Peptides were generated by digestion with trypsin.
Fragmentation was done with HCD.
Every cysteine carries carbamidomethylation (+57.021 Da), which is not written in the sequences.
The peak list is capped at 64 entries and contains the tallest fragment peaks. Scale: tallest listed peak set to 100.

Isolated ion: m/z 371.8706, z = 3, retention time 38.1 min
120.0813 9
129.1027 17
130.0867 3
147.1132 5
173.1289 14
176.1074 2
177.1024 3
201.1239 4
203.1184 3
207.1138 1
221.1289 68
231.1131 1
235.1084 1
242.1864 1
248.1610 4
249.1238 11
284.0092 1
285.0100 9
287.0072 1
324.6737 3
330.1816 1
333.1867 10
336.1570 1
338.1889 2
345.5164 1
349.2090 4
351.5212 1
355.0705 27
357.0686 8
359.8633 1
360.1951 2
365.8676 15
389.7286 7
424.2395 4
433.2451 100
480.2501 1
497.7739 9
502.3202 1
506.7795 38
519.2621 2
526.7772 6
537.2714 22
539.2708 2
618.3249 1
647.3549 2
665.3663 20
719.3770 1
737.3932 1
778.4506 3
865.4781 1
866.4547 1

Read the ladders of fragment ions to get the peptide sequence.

The precursor at m/z 371.8706, charge 3+, has a neutral mass of 1112.590 Da.

y ions: C-terminus first, starting mass water plus a proton (19.018):
y1 147.1132: +128.0954 = K
y2 248.1610: +101.0478 = T
y3 349.2090: +101.0480 = T
y4 480.2501: +131.0411 = M
y5 537.2714: +57.0213 = G
y6 665.3663: +128.0949 = K
y7 778.4506: +113.0843 = L/I
y8 865.4781: +87.0275 = S
Taking the last y ion from MH+ leaves 248.12 = a gap (could be F + T, in either order)

Starting from a proton (1.007), the b series reads from the N-terminus:
b2 249.1238: +248.1165 = a gap (could be F + T, in either order)
b3 336.1570: +87.0332 = S

The steps fix [248.1165 Da]SLKGMTTK, where a mass stands for residues that they leave open. L is written for L/I.

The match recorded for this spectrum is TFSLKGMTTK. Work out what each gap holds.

248.1165 = TF (calculated 248.116)
The whole peptide comes to 1112.590 Da, against 1112.590 measured.

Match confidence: very high
What each peak is: 120.0813 (immonium F), 129.1027 (y1-H2O), 130.0867 (y1-NH3), 147.1132 (y1), 173.1289 (SL-CO internal), 201.1239 (SL internal), 207.1138 (FS-CO internal), 221.1289 (a2), 231.1131 (b2-H2O), 235.1084 (FS internal), 242.1864 (LK internal), 248.1610 (y2), 249.1238 (b2), 324.6737 (y6-NH3++), 333.1867 (y6++), 336.1570 (b3), 338.1889 (y9+++), 349.2090 (y3), 365.8676 (precursor-H2O+++), 389.7286 (y7++), 424.2395 (y8-H2O++), 433.2451 (y8++), 480.2501 (y4), 497.7739 (y9-H2O++), 506.7795 (y9++), 519.2621 (y5-H2O), 537.2714 (y5), 647.3549 (y6-H2O), 665.3663 (y6), 778.4506 (y7), 865.4781 (y8)